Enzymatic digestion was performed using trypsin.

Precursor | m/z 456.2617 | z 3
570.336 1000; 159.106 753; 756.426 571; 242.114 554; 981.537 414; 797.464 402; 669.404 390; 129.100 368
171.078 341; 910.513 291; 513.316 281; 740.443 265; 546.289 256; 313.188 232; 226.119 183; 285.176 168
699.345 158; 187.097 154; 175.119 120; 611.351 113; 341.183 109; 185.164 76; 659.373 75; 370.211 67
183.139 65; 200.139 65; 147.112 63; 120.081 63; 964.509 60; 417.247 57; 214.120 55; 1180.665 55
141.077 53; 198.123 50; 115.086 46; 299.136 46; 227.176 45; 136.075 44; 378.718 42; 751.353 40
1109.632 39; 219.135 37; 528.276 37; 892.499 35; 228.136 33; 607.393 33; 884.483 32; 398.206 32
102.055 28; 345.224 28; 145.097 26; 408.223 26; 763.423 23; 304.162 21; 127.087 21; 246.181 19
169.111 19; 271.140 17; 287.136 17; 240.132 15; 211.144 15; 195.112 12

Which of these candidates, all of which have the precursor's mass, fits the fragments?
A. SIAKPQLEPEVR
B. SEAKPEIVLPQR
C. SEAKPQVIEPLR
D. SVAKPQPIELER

D

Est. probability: 0.99
Assignments:
* 102.055 = immonium E
* 175.119 = y1
* 240.132 = b3-H2O
* 287.136 = y2-NH3
* 304.162 = y2
* 378.718 = y6 2+
* 417.247 = y3
* 528.276 = y4-H2O
* 546.289 = y4
* 611.351 = b6
* 659.373 = y5
* 756.426 = y6
* 884.483 = y7
* 964.509 = y8-NH3
* 981.537 = y8
* 1109.632 = y9
* 1180.665 = y10